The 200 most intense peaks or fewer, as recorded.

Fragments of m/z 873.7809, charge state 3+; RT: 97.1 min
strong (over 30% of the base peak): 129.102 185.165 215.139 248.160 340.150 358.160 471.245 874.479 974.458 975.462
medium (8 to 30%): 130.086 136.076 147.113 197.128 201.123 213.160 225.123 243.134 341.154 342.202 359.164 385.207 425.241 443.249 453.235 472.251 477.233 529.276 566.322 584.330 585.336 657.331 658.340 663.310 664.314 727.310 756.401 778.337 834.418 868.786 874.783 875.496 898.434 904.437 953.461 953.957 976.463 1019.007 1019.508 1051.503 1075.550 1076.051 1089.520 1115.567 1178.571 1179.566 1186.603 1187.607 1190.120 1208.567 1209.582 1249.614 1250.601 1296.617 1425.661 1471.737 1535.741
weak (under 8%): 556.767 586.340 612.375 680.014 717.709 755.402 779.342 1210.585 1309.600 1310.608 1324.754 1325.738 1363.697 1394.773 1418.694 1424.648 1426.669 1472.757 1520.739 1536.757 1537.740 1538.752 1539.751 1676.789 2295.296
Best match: ELDILLQEKIESPHPVDWNDTK
Match probability: 99%
Elemental formula: C117H183N29O39
Precursor error: -0.7 ppm
Matched intensity: 52%
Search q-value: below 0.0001
Source protein: ATP-dependent DNA/RNA helicase DHX36 (DHX36, Q9H2U1)
Location: 952-973
Species: Homo sapiens
Precursor neutral mass: 2618.321 Da
Ions assigned:
- 129.10: y1-H2O
- 130.09: y1-NH3
- 147.11: y1
- 197.13: int(PV)
- 215.14: a2
- 225.12: b2-H2O
- 243.13: b2
- 248.16: y2
- 340.15: b3-H2O
- 341.15: b3-H2O isotope
- 342.20: int(LDI)
- 358.16: b3
- 359.16: b3 isotope
- 443.25: a4
- 453.24: b4-H2O
- 471.25: b4
- 472.25: b4 isotope
- 477.23: y4
- 566.32: b5-H2O
- 584.33: b5
- 585.34: b5 isotope
- 586.34: b5 2nd isotope
- 663.31: y5
- 664.31: y5 isotope
- 727.31: int(PVDWND)
- 778.34: y6
- 779.34: y6 isotope
- 953.46: y16-NH3²⁺
- 953.96: y16-NH3²⁺ isotope
- 974.46: y8
- 975.46: y8 isotope
- 976.46: y8 2nd isotope
- 1186.60: b20²⁺
- 1208.57: y10
- 1424.65: y12
- 1537.74: y13
- 1538.75: y13 isotope
- 1539.75: y13 2nd isotope

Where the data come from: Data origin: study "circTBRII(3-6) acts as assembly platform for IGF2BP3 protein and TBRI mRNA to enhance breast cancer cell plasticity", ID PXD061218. The sample was sourced from Homo sapiens. The sample: strain: MDA-MB-231; material: cell lysate; extract: RNA pull-down with biotinylated antisense probe, on-bead tryptic digest. The protease used was trypsin. Precursors were fragmented using HCD; instrument: Orbitrap Exploris 480.